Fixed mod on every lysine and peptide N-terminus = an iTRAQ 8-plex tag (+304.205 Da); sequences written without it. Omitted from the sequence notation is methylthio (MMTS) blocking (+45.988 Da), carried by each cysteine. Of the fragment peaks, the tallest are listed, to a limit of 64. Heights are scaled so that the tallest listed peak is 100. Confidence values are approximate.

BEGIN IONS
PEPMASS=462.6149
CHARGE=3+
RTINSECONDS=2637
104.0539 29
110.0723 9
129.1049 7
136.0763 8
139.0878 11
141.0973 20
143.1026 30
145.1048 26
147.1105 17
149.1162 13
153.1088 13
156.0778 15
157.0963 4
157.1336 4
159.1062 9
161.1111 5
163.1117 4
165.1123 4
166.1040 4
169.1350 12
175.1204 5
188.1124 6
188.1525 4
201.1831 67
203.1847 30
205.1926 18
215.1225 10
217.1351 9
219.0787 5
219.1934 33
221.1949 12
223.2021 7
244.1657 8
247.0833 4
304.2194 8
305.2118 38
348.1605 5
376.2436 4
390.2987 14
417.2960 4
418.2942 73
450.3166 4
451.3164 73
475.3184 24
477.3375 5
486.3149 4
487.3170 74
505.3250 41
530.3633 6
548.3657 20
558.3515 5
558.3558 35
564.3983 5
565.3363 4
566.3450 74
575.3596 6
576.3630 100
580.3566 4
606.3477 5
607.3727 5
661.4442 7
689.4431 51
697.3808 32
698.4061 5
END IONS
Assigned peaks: 451.3164 is y1 +K, 566.3450 is y2 +D, 697.3808 is y3 +M, 418.2942 is b1 +I, 505.3250 is b2 +S, 576.3630 is b3 +A, 689.4431 is b4 +L, 487.3170 is b2-H2O, 558.3558 is b3-H2O, 390.2987 is a1, 548.3657 is a3, 104.0539 is M immonium, 305.2118 is tag ion
Call: ISALMDK (99%)
Modifications: only the fixed ones
Molecular formula: C47[13C]14H108N14[15N]2O17S
Calculated monoisotopic mass: 1384.8209 Da
Matched intensity: 54%
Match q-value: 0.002

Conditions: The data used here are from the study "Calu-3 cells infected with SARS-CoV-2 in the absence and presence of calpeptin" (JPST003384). The origin of the sample is Homo sapiens. Experimental condition: strain: Calu-3; material: cells. Digestion enzyme: trypsin. The data come from TripleTOF 5600.